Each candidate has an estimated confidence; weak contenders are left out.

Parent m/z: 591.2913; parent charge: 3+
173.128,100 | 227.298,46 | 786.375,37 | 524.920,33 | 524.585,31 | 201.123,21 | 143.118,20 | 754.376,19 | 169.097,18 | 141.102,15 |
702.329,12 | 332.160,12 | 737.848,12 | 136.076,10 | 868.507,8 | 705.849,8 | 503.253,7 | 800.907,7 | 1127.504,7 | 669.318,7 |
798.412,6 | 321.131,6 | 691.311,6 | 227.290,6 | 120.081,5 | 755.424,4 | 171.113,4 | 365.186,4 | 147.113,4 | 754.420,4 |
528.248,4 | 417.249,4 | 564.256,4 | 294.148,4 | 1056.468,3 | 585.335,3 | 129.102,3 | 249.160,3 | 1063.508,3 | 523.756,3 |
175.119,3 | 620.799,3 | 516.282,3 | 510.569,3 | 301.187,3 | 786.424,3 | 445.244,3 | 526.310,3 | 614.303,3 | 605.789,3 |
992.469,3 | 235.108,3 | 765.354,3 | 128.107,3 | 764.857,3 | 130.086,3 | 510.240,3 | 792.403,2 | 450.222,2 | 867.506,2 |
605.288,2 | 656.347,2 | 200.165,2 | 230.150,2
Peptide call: SIPAYLAETLYYAM(ox)K + a sodium ion in place of a proton (+21.982 Da) (site open)
Probability: 90%
Protein: Annexin A5 (ANXA5, P08758)
Location: 246-260
Protein's organism: Homo sapiens
Measured neutral mass: 1770.852 Da
Fragment assignments:
y1+ 147.113
y2+ 294.148
y3+ 365.186
y4+ 528.248
y5+ 691.311
y8+ 1056.468
y9+ 1127.504
y9++ 564.256
y10++ 620.799
y11++ 702.329
y12++ 737.848
y13++ 786.375
y13+++ 524.585
b2+ 201.123
y1-H2O+ 129.102
y1-NH3+ 130.086
y2-CH4SO+ 230.150
y3-CH4SO+ 301.187
y4-H2O+ 510.240
y8-CH4SO+ 992.469
y9-CH4SO+ 1063.508
y12-CH4SO++ 705.849
y13-CH4SO++ 754.376
a2+ 173.128
int PA-CO 141.102
int PA 169.097
int AY 235.108
int PAY 332.160
int IPAY 445.244
int PAYLA 516.282
imm Y 136.076
y13+++ M+1 524.920

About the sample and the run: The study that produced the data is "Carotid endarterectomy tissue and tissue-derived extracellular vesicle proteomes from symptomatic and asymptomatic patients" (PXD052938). The sample was prepared from Homo sapiens. Peptides were produced with trypsin as the protease. Fragmentation by HCD; spectra measured on Orbitrap Exploris 480.